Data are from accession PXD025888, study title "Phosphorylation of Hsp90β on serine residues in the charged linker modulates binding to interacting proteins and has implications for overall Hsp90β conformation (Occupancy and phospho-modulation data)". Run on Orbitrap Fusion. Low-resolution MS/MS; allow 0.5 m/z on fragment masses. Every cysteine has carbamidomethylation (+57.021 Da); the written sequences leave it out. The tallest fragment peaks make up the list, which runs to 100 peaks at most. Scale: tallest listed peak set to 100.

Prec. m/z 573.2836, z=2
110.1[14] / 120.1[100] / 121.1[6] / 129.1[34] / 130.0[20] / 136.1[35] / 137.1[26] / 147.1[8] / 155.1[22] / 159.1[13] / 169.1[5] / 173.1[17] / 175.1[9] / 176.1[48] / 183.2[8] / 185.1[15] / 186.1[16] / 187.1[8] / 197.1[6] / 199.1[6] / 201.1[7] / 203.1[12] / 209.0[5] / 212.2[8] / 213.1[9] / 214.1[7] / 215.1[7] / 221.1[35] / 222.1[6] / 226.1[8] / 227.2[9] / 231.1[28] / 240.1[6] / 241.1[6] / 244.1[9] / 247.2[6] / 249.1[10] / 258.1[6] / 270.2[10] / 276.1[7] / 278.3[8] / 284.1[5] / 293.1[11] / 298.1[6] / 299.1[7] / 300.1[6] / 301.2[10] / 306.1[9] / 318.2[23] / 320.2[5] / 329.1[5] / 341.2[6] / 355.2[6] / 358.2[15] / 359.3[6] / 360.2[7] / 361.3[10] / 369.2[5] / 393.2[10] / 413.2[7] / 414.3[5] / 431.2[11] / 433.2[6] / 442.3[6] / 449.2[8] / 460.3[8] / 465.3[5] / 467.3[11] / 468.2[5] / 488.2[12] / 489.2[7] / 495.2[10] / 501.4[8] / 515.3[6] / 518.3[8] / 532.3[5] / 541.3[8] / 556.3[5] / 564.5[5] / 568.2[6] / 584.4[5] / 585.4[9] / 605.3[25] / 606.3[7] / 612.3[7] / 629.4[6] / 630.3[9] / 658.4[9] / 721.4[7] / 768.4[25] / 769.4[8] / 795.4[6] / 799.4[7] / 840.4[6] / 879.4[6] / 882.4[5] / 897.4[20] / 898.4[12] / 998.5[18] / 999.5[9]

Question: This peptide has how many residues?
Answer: It has 9 residues.

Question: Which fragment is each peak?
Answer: 136.1 (immonium Y), 155.1 (y(1)), 221.1 (a(2)), 231.1 (b(2)-H2O), 249.1 (b(2)), 301.2 (y(2)-NH3), 318.2 (y(2)), 413.2 (y(3)-H2O), 431.2 (y(3)), 449.2 (y(7)++), 518.3 (y(4)), 541.3 (b(4)), 605.3 (y(5)), 606.3 (y(5) isotope), 768.4 (y(6)), 769.4 (y(6) isotope), 879.4 (y(7)-H2O), 897.4 (y(7)), 898.4 (y(7) isotope), 998.5 (y(8)), 999.5 (y(8) isotope)

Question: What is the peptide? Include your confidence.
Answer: {"FTEYSSLYK(+8)": 0.99}

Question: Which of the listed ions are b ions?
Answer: b2 and b4.